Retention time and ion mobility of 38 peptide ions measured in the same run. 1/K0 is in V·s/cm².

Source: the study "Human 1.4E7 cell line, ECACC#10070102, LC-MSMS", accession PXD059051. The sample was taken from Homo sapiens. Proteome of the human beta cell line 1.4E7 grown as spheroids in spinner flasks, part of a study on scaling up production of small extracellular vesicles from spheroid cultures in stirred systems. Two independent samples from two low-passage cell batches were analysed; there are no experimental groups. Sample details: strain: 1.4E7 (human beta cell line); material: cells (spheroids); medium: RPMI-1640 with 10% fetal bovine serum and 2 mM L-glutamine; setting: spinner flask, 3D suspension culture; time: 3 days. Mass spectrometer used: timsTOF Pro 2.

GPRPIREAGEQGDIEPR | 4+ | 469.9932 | 10.2 min | 0.800
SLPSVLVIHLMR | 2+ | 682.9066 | 38.2 min | 1.025
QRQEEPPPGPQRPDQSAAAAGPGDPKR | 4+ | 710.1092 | 9.0 min | 0.918
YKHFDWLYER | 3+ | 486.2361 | 25.4 min | 0.760
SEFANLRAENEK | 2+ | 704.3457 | 13.5 min | 0.960
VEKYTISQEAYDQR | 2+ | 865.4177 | 15.2 min | 1.058
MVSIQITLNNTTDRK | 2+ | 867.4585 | 28.1 min | 1.106
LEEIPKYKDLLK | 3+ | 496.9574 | 24.7 min | 0.805
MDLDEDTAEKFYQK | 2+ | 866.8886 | 24.5 min | 1.108
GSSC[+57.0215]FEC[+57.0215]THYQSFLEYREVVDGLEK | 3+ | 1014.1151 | 34.7 min | 1.106
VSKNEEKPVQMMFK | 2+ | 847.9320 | 17.6 min | 1.068
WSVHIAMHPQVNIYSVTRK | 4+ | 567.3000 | 29.7 min | 0.827
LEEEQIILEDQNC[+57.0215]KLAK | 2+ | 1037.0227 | 25.7 min | 1.193
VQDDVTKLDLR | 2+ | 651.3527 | 19.4 min | 0.958
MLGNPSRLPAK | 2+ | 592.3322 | 12.7 min | 0.920
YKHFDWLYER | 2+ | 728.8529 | 25.5 min | 0.995
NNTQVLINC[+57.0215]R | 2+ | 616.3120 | 15.2 min | 0.886
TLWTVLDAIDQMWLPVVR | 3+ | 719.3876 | 42.5 min | 1.000
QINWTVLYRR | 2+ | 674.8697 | 31.5 min | 0.952
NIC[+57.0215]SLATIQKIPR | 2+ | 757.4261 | 26.6 min | 1.041
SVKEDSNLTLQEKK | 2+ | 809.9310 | 8.9 min | 1.031
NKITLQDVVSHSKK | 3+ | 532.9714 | 15.8 min | 0.824
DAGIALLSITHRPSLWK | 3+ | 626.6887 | 36.1 min | 0.879
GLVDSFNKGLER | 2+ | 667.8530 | 24.6 min | 0.971
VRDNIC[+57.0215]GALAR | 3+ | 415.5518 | 13.8 min | 0.765
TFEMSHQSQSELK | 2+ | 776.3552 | 13.0 min | 1.026
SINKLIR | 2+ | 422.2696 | 11.0 min | 0.778
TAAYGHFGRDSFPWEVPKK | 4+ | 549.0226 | 26.8 min | 0.817
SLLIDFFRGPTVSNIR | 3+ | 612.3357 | 41.1 min | 0.815
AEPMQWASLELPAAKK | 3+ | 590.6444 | 33.2 min | 0.849
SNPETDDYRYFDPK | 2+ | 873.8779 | 21.4 min | 1.070
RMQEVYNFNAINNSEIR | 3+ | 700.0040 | 27.7 min | 0.940
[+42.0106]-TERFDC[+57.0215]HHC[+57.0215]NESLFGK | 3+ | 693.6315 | 19.6 min | 0.861
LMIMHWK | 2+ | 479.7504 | 26.1 min | 0.817
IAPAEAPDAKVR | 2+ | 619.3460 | 10.1 min | 0.935
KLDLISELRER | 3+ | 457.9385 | 27.8 min | 0.765
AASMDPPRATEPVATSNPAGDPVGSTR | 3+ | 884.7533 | 18.6 min | 0.987
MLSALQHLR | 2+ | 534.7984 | 21.7 min | 0.882